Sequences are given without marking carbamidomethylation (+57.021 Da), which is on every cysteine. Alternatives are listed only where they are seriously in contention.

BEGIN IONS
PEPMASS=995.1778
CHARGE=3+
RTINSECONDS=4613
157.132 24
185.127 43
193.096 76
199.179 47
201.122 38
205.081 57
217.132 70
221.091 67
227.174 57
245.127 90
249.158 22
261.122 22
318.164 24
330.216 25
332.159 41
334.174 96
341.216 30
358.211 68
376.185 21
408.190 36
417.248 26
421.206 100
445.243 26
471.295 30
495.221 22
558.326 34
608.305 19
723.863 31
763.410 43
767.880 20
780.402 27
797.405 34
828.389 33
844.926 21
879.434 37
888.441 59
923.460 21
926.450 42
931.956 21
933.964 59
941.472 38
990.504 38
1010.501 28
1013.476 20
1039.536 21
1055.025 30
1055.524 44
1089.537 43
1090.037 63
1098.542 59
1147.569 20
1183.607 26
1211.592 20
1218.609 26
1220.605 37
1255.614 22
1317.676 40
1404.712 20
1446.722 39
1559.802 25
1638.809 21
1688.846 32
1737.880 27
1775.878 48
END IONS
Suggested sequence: GYLSPYFINKPETGAVELESPFILLAD
Match confidence: very strong, 99%
Molecular formula: C141H211N29O42
Explained intensity: 67%
Termini: one end was not made by the enzyme
Order not shown by the fragments: G1-Y2, P5-F7, P11-A15, P21-F22, A26-D27
Ion assignments: 205.081 (y2+); 318.164 (y3+); 221.091 (b2+); 334.174 (b3+); 421.206 (b4+); 828.389 (b7+); 941.472 (b8+); 1055.524 (b9+); 1183.607 (b10+); 1638.809 (b15+); 1737.880 (b16+); 933.964 (b17++); 990.504 (b18++); 1055.025 (b19++); 1098.542 (b20++); 1220.605 (b22++); 923.460 (b8-H2O+); 1089.537 (b20-H2O++); 1090.037 (b20-NH3++); 1211.592 (b22-H2O++); 193.096 (a2+); 157.132 (internal-LA-CO); 185.127 (internal-LA); 199.179 (internal-IL-CO); 201.122 (internal-LS); 217.132 (internal-PF-CO); 227.174 (internal-IL); 245.127 (internal-PF); 261.122 (internal-PY); 332.159 (internal-SPF); 358.211 (internal-PFI); 408.190 (internal-PYF); 445.243 (internal-SPFI); 471.295 (internal-PFIL); 495.221 (internal-SPYF); 763.410 (internal-PYFINK)

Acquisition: The protease used was trypsin. Precursors were fragmented using HCD; instrument: Orbitrap Fusion Lumos.